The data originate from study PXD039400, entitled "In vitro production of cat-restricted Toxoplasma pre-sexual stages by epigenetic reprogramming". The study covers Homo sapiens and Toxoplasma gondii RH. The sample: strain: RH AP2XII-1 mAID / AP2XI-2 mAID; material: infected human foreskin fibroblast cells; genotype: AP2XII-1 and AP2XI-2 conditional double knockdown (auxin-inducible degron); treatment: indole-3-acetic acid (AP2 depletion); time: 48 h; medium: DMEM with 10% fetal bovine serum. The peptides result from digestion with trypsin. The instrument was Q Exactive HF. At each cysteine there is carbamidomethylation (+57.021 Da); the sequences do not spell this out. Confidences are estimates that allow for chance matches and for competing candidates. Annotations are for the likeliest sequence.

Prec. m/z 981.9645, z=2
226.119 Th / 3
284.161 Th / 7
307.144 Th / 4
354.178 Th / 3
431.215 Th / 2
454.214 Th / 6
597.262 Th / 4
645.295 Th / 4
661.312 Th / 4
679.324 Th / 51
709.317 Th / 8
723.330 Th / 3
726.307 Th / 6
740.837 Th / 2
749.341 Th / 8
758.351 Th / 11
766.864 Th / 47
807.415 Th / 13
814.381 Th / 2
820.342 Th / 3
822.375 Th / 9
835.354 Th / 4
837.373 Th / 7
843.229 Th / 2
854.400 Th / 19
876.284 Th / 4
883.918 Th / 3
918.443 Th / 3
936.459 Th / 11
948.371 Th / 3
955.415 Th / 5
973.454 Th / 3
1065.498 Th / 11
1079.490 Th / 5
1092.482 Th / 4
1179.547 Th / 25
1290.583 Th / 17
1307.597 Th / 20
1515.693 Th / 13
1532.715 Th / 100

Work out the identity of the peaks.
307.144 (y2+ +CK); 454.214 (y3+ +F); 679.324 (y5+ +PQ); 807.415 (y6+ +K); 936.459 (y7+ +E); 1065.498 (y8+ +E); 1179.547 (y9+ +N); 1307.597 (y10+ +Q); 1532.715 (y12+ +PQ); 766.864 (y12++); 431.215 (b4+); 918.443 (y7-H2O+); 1290.583 (y10-NH3+); 645.295 (y10-H2O++); 1515.693 (y12-NH3+); 758.351 (y12-NH3++); 822.375 (y13-H2O++); 284.161 (b3-H2O+); 973.454 (prec-NH3++); 226.119 (internal PQ); 354.178 (internal PQQ); 597.262 (internal PQQNE); 726.307 (internal PQQNEE)

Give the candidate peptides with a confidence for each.
TTVEPQQNEEKPQFCK
Assignment confidence: 99%
Other candidates: none

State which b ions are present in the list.
b4.